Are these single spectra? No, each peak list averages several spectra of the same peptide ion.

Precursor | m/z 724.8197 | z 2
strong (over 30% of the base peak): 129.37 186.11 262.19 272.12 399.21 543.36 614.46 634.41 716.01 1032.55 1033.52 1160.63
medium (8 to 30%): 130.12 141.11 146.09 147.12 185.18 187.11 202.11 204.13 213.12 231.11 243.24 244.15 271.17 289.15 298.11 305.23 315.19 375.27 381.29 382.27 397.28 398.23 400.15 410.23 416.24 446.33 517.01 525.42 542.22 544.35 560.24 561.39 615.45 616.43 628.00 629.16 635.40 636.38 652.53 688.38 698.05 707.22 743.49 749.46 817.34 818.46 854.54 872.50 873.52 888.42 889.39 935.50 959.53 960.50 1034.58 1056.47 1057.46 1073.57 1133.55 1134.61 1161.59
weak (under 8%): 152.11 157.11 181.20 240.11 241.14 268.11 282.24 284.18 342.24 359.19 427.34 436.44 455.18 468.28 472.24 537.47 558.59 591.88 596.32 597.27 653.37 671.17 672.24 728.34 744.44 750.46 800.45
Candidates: {"QC[Carbamidomethyl]SNSEEAPALDK": "99%"}
Modifications: carbamidomethylation on C2
Molecular formula: C57H93N17O25S
Calculated mass: 1447.6249 Da
Backbone bonds with an ion: 11 of 12
Order taken from the database: Q1-C2
Interpreted peaks: y1-NH3 (130.12), y1 (147.12), y2-H2O (244.15), y2 (262.19), b2-H2O (271.17), b2-NH3 (272.12), b2 (289.15), b3-NH3 (359.19), y3 (375.27), y4 (446.33), b4-H2O (472.24), y10++ (537.47), y5 (543.36), y5 M+1 (544.35), b5-NH3 (560.24), b5-NH3 M+1 (561.39), y6-H2O (596.32), y6 (614.46), y6 M+1 (615.45), b6-H2O (688.38), precursor-H2O++ (716.01), y7 (743.49), y7 M+1 (744.44), b7-H2O (817.34), b7-H2O M+1 (818.46), y8 (872.50), y8 M+1 (873.52), b8-H2O (888.42), y9 (959.53), y9 M+1 (960.50), b10-H2O (1056.47), y10 (1073.57), y11 (1160.63), y11 M+1 (1161.59)

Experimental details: The sample was taken from Zea mays. Fragmented by HCD. Fragment tolerance: 0.5 m/z.